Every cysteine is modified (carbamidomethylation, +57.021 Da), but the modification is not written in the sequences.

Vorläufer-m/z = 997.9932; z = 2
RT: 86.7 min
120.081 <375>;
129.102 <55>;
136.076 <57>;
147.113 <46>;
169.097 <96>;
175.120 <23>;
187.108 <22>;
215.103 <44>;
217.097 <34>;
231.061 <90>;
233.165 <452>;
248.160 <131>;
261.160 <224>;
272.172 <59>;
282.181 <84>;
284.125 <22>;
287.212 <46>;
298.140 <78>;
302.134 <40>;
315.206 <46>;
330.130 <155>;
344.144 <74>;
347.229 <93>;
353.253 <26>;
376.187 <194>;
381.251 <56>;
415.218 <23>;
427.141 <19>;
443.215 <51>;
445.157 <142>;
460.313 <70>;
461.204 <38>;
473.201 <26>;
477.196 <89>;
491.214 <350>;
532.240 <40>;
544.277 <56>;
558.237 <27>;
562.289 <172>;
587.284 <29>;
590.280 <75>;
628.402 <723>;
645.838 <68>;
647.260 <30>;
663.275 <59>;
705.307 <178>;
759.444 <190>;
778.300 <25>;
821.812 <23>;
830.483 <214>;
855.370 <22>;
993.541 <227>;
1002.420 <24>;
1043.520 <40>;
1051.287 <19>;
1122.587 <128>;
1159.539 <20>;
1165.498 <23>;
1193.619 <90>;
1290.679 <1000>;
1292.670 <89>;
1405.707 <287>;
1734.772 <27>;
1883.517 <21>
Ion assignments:
* 147.113 = y1
* 248.160 = y2
* 347.229 = y3
* 460.313 = y4
* 628.402 = y6
* 759.444 = y7
* 830.483 = y8
* 993.541 = y9
* 1122.587 = y10
* 1193.619 = y11
* 1290.679 = y12
* 645.838 = y12(2+)
* 1405.707 = y13
* 261.160 = b2
* 376.187 = b3
* 491.214 = b4
* 590.280 = b5
* 705.307 = b6
* 1165.498 = b10
* 129.102 = y1-H2O
* 473.201 = b4-H2O
* 233.165 = a2
* 562.289 = a5
* 169.097 = int. PA
* 187.108 = int. DV-CO
* 215.103 = int. DV
* 231.061 = int. DD
* 282.181 = int. PAL
* 284.125 = int. DPA
* 298.140 = int. PAE
* 330.130 = int. DDV
* 344.144 = int. LDD
* 381.251 = int. PALV
* 443.215 = int. LDDV
* 445.157 = int. DDVD
* 461.204 = int. PAEY
* 532.240 = int. PAEYA
* 663.275 = int. PAEYAM
* 120.081 = immonium F
* 136.076 = immonium Y
Call: FLDDVDPAEYAMPALVTK
Posterior probability: 0.99
Mods: none
Formula: C91H139N19O29S
Share of listed intensity explained: 88%
Bonds covered: 15 of 17
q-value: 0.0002
Source protein: GH12158p (anon-WO0140519.42, Q9VFT7)
Precursor neutral mass: 1993.972 Da
Residues whose order the peaks leave open: F1-L2, P13-A14

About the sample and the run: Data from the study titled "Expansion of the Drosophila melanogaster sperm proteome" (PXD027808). Taxonomy: Drosophila melanogaster. Proteomic analysis of sperm isolated from seminal vesicles of Drosophila melanogaster males to expand the sperm proteome. Sperm came from 7-day-old virgin and mated males, about 300 males pooled per replicate, with two biological replicates per condition planned. Recorded for this sample: strain: w1118; material: sperm from seminal vesicles; time: 7 days old; medium: cornmeal medium. Proteolysis was carried out with trypsin. The mass spectrometer was Q Exactive.